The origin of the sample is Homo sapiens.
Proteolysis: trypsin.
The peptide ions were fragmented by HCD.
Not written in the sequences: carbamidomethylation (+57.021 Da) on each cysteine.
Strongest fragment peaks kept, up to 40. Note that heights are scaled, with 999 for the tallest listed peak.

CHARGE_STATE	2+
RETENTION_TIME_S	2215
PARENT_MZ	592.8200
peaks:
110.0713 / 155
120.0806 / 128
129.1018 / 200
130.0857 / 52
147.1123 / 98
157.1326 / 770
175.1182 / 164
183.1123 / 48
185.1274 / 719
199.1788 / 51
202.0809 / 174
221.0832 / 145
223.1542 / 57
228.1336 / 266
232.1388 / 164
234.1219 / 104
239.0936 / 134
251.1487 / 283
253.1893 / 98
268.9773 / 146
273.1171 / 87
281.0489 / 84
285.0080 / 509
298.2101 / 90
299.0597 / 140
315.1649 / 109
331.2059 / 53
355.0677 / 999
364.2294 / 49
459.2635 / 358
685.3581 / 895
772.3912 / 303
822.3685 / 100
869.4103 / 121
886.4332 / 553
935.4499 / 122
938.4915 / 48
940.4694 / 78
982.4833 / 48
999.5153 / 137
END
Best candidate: ALINSPEGAVGR via the M+1 peak (prob. 0.90)
Mods: none
Matched intensity: 56%
Bonds covered: 8 of 11
Taxon: Homo sapiens
Neutral mass: 1183.625 Da (M+1 peak)
Order not fixed by the main ion series: A1-L2, P6-E7, G8-A9
Ions assigned:
- 175.1182: y1 +R
- 232.1388: y2 +G
- 331.2059: y3 +V
- 459.2635: y5 +GA
- 685.3581: y7 +PE
- 772.3912: y8 +S
- 886.4332: y9 +N
- 999.5153: y10 +I
- 185.1274: b2 +AL
- 298.2101: b3 +I
- 869.4103: y9-NH3
- 982.4833: y10-NH3
- 157.1326: a2
- 202.0809: internal NS
- 228.1336: internal IN
- 315.1649: internal INS